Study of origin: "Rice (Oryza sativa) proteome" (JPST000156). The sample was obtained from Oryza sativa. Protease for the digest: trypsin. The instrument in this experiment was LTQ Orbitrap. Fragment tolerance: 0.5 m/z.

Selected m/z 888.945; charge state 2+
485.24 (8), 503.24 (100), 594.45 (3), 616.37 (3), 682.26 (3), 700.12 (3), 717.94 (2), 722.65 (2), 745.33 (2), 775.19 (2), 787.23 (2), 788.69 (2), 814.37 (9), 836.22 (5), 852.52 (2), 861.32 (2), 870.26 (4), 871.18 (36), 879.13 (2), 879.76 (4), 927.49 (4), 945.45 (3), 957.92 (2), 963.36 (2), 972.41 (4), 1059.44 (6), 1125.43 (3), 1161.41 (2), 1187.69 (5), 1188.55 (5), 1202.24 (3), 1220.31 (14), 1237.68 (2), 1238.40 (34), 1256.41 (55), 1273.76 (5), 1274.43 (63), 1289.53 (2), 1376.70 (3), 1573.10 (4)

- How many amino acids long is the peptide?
  It has 18 residues.

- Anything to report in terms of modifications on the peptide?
  No, none to report.

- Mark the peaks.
  - y5-H2O, 485.24
- y5, 503.24
- y6, 616.37
- b8-H2O, 787.23
- y8, 814.37
- y9, 871.18
- b10-H2O, 945.45
- b10, 963.36
- y10, 972.41
- y11, 1059.44
- b12, 1161.41
- b13-H2O, 1256.41
- b13, 1274.43
- y13, 1289.53
- y14, 1376.70

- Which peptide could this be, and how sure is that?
  LSSLSTESTGPTIPSDGK
Probability correct: 0.99

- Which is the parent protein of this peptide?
  Uncharacterized protein (OsJ_02383, B9EXR9), residues 382 to 399 (other genes whose proteins hold it: 1).

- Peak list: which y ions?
  y5, y6, y8, y9, y10, y11, y13 and y14.

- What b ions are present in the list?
  b10, b12 and b13.

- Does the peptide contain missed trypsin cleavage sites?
  No missed cleavages.